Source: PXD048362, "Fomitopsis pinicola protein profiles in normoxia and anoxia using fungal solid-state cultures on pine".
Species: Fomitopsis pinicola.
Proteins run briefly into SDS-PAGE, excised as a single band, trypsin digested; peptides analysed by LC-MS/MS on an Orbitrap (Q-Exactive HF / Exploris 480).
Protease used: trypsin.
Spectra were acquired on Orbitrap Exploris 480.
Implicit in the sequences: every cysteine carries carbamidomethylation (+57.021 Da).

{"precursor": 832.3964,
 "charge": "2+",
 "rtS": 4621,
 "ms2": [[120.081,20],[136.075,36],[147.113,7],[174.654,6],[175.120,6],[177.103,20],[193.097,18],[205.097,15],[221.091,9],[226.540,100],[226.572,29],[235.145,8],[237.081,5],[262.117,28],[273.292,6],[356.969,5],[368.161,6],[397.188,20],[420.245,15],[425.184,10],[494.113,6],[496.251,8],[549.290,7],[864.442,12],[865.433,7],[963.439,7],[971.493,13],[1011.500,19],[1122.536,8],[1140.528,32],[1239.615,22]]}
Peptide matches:
  GFGYVEFSDIETATK (confident)
Molecular formula: C76H110N16O26; Theoretical neutral mass: 1662.7777 Da; Error: +0.3 ppm; Matched intensity: 60%; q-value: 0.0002; From protein: RRM domain-containing protein (FOMPIDRAFT_1050281, S8E3L7); Observed mass: 1662.778 Da
Peak annotations:
| m/z | ion |
|---|---|
| 136.075 | immonium Y |
| 1140.528 | y10 |
| 262.117 | b3 |
| 1239.615 | y11 |
| 397.188 | a4 |
| 177.103 | a2 |
| 120.081 | immonium F |
| 1011.500 | y9 |
| 193.097 | internal GY-CO |
| 420.245 | y4 |
| 205.097 | b2 |
| 864.442 | y8 |
| 425.184 | b4 |
| 221.091 | internal GY |
| 1122.536 | y10-H2O |
| 147.113 | y1 |
| 549.290 | y5 |
| 368.161 | internal FGY |